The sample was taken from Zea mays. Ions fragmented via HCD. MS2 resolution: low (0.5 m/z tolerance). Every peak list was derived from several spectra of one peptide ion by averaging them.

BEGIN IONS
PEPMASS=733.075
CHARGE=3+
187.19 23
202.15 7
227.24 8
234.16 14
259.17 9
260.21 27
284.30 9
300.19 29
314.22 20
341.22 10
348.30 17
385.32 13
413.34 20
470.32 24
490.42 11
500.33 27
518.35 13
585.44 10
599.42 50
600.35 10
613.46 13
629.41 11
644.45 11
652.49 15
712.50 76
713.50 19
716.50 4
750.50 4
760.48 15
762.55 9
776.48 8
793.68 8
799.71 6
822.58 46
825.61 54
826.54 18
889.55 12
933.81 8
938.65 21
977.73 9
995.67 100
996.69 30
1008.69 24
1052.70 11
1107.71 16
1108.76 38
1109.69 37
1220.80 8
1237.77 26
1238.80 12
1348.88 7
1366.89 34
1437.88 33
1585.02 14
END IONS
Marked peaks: y2 (234.16); y5++ (300.19); b3 (314.22); y7++ or y11+++ (413.34); y4 (470.32); b5 (500.33); a6 (585.44); y5 (599.42); y5 isotope (600.35); b6 (613.46); y6 (712.50); y6 isotope (713.50); b7 (760.48); y7 (825.61); y7 isotope (826.54); y17-H2O++ (933.81); y8 (938.65); y9-H2O (977.73); y9 (995.67); y9 isotope (996.69); y10 (1108.76); y11-NH3 (1220.80); y11 (1237.77); y11 isotope (1238.80); y12-H2O (1348.88); y12 (1366.89); y13 (1437.88); y14 (1585.02)
Best match: SLIEGLFAEELGLIIEVHSK
Reliability: secure
Alternative assignments: -
Modified residues: none
Backbone bonds with an ion: 14 of 19